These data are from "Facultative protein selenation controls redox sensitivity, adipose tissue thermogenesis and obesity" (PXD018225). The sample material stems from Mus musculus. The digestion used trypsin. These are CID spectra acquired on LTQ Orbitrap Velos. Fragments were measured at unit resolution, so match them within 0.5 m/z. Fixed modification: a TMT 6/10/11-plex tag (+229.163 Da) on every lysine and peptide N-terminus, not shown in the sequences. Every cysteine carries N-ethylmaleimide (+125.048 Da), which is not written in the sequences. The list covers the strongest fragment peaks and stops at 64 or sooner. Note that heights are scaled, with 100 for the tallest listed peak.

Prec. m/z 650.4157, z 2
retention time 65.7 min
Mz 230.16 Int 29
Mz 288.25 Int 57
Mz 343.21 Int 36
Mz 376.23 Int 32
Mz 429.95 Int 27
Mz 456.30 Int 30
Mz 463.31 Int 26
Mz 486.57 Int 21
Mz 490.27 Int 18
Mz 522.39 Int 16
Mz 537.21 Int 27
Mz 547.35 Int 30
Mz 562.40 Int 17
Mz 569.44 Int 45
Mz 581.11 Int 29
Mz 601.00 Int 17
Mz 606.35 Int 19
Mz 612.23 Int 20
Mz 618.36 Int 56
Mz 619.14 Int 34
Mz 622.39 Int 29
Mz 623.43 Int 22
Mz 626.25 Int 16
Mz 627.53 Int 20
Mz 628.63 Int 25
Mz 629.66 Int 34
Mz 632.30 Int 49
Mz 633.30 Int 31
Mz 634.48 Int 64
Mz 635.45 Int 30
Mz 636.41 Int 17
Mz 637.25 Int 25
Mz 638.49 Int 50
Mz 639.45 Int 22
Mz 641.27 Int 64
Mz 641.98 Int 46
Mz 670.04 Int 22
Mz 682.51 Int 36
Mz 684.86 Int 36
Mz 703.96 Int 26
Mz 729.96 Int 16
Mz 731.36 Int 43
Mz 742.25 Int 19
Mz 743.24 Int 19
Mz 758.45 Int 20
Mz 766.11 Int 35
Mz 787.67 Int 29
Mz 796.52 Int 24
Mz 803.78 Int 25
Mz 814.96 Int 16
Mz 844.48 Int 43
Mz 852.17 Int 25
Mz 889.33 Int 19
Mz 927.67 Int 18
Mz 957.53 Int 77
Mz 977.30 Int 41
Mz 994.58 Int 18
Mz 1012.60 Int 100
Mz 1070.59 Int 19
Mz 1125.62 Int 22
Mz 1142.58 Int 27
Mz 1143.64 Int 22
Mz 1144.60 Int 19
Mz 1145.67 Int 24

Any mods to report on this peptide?
Negative.

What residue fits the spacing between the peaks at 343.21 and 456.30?
The peaks are 113.09 apart, matching leucine or isoleucine (L/I) with residue mass 113.08.

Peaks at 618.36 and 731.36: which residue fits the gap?
The difference is 113.00, which corresponds to leucine or isoleucine (L/I), residue mass 113.08.

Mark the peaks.
288.25 (y2); 343.21 (b1); 456.30 (b2); 569.44 (b3); 618.36 (y5); 641.27 (parent-H2O 2+); 682.51 (b4); 731.36 (y6); 796.52 (b5); 844.48 (y7); 957.53 (y8); 994.58 (b7-H2O); 1012.60 (b7); 1125.62 (b8)

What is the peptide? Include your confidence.
LLLINSELR (firm)

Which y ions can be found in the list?
y2, y5, y6, y7 and y8.

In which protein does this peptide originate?
Rab-interacting lysosomal protein (Rilp, Q5ND29), residues 150 to 158.

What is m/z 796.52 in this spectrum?
The signal at m/z 796.52 corresponds to b5, namely the first 5 residues (LLLIN), charge 1+.

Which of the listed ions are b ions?
b1, b2, b3, b4, b5, b7 and b8.